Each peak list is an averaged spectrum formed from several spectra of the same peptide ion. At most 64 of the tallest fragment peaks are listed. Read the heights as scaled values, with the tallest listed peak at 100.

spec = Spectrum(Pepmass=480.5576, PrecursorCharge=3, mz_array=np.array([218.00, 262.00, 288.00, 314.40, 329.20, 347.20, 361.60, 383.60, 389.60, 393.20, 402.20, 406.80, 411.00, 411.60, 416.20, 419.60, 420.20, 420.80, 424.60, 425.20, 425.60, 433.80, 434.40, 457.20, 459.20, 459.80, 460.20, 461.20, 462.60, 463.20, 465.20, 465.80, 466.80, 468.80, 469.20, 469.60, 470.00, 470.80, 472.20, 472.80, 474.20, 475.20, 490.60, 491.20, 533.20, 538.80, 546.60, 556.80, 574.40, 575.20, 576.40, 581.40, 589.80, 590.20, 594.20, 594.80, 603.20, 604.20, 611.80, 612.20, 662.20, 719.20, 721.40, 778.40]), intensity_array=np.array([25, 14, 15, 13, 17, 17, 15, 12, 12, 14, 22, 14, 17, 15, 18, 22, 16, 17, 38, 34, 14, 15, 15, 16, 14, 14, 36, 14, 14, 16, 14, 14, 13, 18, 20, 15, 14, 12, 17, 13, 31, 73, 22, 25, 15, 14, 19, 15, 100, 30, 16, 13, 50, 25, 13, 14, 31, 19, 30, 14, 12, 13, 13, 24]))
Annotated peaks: 218.00 -> y2 +AK, 347.20 -> y3 +E, 460.20 -> y4 +I, 574.40 -> y5 +N, 721.40 -> y6 +F, 778.40 -> y7 +G, 589.80 -> y10^2 +RDE, 262.00 -> b2 +NM(+15.99), 533.20 -> b4 +RD, 662.20 -> b5 +E, 719.20 -> b6 +G, 433.80 -> b7^2 +F, 611.80 -> b10^2 +NIE, 461.20 -> y4 isotope
Assignment: NM(+15.99)RDEGFNIEAK
Assignment confidence: very high
Also possible: none found
Calculated mass: 1438.6511 Da; Matched intensity: 29%; Bond coverage: 8 of 11; Residues whose order the peaks leave open: N1-M2, R3-D4, A11-K12

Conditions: Material from Danio rerio was analysed. For these spectra the fragmentation method was CID. Fragments were measured at unit resolution, so match them within 0.5 m/z.